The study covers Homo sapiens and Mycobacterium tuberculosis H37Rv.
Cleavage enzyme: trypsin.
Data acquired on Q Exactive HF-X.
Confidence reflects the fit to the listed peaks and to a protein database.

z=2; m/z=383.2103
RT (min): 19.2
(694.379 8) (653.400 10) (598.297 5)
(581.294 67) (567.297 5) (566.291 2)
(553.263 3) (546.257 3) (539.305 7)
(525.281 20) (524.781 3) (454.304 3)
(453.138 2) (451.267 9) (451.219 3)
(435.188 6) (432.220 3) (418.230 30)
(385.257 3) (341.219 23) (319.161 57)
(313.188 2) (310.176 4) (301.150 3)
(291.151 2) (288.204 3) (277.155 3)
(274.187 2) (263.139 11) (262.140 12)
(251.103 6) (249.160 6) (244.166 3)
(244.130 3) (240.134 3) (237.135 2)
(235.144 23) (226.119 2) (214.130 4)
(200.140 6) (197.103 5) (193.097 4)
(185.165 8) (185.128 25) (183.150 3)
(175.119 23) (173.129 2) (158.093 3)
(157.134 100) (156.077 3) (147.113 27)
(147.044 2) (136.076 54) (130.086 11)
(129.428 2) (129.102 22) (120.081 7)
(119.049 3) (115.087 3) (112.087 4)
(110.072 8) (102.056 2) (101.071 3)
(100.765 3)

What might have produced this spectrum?
ALYVGDK 0.99

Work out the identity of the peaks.
y1-H2O (129.102), y1-NH3 (130.086), Y immonium (136.076), y1 (147.113), a2 (157.134), b2 (185.128), int. YV-CO (235.144), y2-H2O (244.130), int. LY-CO (249.160), y2 (262.140), int. YV (263.139), int. LY (277.155), y5^2 (291.151), y3-H2O (301.150), y3 (319.161), y4 (418.230), int. YVGD (435.188), y5 (581.294), y6 (694.379)

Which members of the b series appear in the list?
b2.

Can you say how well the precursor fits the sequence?
Calc. m/z 383.2107, error -1.1 ppm.

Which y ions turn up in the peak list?
y1, y2, y3, y4, y5 and y6.

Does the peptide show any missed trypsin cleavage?
The peptide contains none.